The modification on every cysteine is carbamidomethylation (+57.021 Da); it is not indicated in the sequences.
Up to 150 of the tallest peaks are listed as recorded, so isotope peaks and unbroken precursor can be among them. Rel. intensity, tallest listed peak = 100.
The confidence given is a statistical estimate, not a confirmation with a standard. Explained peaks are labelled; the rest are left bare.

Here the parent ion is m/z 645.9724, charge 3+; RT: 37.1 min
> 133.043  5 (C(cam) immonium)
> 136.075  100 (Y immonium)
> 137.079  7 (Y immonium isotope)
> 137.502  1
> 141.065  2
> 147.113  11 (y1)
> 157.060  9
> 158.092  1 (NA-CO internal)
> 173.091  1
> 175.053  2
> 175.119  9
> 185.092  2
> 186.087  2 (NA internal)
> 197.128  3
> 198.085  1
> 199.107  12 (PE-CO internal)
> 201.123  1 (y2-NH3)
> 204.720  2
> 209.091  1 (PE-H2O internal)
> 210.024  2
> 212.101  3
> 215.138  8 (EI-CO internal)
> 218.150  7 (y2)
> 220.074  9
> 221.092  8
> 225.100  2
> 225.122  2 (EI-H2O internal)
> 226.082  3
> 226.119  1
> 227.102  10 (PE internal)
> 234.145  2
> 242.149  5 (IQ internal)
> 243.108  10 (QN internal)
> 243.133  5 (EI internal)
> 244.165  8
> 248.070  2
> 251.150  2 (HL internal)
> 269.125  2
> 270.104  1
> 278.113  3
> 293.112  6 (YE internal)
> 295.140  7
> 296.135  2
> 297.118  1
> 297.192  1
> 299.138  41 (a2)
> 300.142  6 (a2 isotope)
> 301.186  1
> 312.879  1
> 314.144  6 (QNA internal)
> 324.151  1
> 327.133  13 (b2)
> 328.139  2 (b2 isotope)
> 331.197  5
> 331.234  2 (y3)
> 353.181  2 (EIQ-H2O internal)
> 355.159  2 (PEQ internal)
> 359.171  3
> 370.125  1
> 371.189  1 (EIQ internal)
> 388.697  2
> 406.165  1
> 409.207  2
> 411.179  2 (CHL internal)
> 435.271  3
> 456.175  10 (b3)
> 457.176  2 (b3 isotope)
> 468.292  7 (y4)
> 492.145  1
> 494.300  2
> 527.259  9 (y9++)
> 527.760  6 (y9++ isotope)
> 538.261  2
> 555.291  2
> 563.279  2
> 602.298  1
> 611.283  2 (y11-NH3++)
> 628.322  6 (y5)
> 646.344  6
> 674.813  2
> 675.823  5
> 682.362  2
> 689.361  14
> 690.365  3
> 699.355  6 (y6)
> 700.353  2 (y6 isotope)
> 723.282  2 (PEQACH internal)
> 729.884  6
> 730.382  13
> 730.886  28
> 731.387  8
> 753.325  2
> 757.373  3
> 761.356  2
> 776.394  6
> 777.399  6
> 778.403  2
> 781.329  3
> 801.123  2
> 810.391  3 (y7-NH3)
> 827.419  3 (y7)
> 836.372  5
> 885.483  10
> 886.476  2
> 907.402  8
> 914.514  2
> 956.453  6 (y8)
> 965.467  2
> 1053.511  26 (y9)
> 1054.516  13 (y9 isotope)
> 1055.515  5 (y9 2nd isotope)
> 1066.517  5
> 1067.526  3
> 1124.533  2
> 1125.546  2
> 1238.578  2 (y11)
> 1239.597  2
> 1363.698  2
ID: YYEIQNAPEQACHLAK as its M+1 isotope, probability 90%
Molecular formula: C85H127N23O27S; Theoretical neutral mass: 1933.8992 Da; Bond coverage: 12 of 15; Organism: Homo sapiens; Measured neutral mass: 1934.895 Da (M+1 peak); Order not shown by the fragments: I4-Q5, N6-A7

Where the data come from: Organism(s): Homo sapiens. The sample: clinical group: rheumatoid arthritis; material: CD4+ T cells; method: LC-MS/MS Q Exactive. Note that fragmentation was by HCD.